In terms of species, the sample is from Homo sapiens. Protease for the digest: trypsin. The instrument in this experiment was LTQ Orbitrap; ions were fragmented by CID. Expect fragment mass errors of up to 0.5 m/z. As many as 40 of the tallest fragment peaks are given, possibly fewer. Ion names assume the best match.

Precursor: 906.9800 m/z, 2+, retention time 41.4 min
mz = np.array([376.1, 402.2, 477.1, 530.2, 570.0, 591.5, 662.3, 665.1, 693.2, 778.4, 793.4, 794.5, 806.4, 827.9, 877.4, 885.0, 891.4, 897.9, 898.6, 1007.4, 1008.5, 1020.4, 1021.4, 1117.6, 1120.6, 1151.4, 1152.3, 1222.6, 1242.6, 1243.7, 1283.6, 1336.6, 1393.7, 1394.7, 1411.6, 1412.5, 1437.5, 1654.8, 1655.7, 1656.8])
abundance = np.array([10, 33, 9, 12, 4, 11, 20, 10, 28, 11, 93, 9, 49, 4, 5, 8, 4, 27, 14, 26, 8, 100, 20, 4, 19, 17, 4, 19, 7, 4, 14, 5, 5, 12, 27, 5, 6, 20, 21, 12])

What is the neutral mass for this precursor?
From (m/z − 1.00728) × 2 we get 1811.945 Da.

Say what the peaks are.
ion	m/z
y1 +K[TMT6plex]	376.1
y2 +T	477.1
y4 +AN	662.3
y5 +M	793.4
y7 +VD	1007.4
y8 +I	1120.6
y9 +Y	1283.6
y10 +Q	1411.6
b2 +[TMT6plex]-GD	402.2
b3 +Q	530.2
b4 +Y	693.2
b5 +I	806.4
b7 +VD	1020.4
b8 +M	1151.4
b9 +A	1222.6
b10 +N	1336.6
b11 +T	1437.5
y6-NH3	891.4
y10-H2O	1393.7
y10-NH3	1394.7
a4	665.1
a5	778.4
a6	877.4
p-H2O 2+	897.9
y5 M+1	794.5
y7 M+1	1008.5
b7 M+1	1021.4
b8 M+1	1152.3
y10 M+1	1412.5

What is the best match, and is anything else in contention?
[TMT6plex]-GDQYIVDMANTK[TMT6plex]
Reliability: 0.99

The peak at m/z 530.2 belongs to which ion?
It is b3 at m/z 530.2: the first 3 residues (GDQ), charge 1+.

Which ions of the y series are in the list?
y1, y2, y4, y5, y7, y8, y9 and y10.

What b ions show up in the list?
b2, b3, b4, b5, b7, b8, b9, b10 and b11.